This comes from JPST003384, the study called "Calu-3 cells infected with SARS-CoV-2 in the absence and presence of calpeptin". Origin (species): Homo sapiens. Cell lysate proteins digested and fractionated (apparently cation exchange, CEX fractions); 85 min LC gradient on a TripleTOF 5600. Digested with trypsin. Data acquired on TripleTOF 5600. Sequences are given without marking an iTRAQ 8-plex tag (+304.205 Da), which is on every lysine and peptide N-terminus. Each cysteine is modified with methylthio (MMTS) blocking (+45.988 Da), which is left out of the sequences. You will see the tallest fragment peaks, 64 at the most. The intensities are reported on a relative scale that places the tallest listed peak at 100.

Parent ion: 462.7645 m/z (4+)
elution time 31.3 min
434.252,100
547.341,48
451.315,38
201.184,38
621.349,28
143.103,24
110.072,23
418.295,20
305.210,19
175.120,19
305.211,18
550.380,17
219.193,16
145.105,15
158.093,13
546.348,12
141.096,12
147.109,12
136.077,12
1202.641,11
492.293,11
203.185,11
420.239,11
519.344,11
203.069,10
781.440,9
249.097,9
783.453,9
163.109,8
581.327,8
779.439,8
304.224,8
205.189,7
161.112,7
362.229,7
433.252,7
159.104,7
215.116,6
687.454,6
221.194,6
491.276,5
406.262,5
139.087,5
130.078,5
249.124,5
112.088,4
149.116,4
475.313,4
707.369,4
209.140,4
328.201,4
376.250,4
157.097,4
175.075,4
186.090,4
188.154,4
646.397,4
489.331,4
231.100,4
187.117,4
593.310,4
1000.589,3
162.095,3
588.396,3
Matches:
* ELVSDANQHVK, almost certain, 99%
PTMs: only the fixed ones; Molecular formula: C66[13C]14H134N22[15N]2O25; Mass error: -4.0 ppm; Cleavages seen: 7 of 10; Protein's organism: Homo sapiens; Residues whose order the peaks leave open: S4-D5, A6-Q8
Peak assignments: immonium H = 110.072; whole tag = 305.211; a1 = 406.262; b1 = 434.252; y1 = 451.315; a2 = 519.344; b2 = 547.341; y2 = 550.380; y8-NH3^2 = 593.310; b3 = 646.397; y3 = 687.454; y6 = 1000.589; y8 = 1202.641